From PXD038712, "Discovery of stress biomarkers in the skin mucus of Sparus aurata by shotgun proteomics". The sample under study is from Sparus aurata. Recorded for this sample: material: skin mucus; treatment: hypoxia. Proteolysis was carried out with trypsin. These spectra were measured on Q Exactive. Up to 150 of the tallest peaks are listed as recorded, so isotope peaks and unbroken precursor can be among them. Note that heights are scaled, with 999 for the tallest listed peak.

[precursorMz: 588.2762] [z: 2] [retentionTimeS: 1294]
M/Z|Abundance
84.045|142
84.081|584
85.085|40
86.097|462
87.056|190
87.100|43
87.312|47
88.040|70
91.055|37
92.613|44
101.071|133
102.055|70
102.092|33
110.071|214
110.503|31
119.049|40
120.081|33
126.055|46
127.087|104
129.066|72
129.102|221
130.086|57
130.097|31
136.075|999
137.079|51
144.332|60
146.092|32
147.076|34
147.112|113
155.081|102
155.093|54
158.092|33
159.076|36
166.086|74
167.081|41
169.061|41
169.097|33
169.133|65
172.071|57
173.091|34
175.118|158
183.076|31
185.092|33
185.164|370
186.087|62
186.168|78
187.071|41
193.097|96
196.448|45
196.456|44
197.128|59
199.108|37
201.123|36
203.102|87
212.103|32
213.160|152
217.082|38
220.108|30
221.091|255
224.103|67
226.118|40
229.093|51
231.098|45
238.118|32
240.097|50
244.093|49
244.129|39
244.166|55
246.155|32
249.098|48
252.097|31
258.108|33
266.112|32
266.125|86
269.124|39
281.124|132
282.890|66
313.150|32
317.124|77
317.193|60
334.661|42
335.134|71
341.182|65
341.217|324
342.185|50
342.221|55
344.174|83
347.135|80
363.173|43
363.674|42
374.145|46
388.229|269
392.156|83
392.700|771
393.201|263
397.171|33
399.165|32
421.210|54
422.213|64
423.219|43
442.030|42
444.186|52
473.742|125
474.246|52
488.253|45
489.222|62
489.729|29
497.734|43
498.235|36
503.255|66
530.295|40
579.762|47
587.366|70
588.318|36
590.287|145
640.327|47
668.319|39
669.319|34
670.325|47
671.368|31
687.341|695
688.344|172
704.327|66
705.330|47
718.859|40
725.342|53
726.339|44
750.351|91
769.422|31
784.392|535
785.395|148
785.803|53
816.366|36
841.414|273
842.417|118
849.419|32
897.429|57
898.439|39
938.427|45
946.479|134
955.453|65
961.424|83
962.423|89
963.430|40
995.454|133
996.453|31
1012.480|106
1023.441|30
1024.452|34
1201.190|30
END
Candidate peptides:
* YGNGPPSDAAAR [near certain]
Molecular formula: C49H74N16O18 | Calculated mass: 1174.5367 Da | Share of listed intensity explained: 48% | Backbone bonds with an ion: 11 of 11 | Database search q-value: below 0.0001 | Protein: Interferon-induced GTP-binding protein Mx (MX1, A0A671UM70) | Species: Sparus aurata | Measured neutral mass: 1174.538 Da
Fragment ions:
y(1)	175.12
y(2)	246.16
y(3)	317.19
y(4)	388.23
y(5)	503.26
y(6)	590.29
y(7)	687.34
y(7)²⁺	344.17
y(8)	784.39
y(8)²⁺	392.70
y(9)	841.41
y(9)²⁺	421.21
y(10)	955.45
y(11)	1012.48
b(2)	221.09
b(3)	335.13
b(4)	392.16
y(1)-NH3	158.09
y(10)-NH3	938.43
y(11)-NH3	995.45
y(11)-H2O²⁺	497.73
b(3)-H2O	317.12
b(4)-H2O	374.15
a(2)	193.10
prec-NH3²⁺	579.76
internal GP-CO	127.09
internal GP	155.08
internal DA-CO	159.08
internal PS-H2O	167.08
internal GN	172.07
internal PS	185.09
internal DA	187.07
internal GNG	229.09
internal DAA	258.11
internal NGP	269.12
internal PPSD	397.17
N immonium	87.06
D immonium	88.04
Y immonium	136.08
Y immonium iso1	137.08
y(8)²⁺ iso1	393.20
y(11)-H2O²⁺ iso1	498.24
y(7) iso1	688.34
y(8) iso1	785.40
y(9) iso1	842.42
y(11)-NH3 iso1	996.45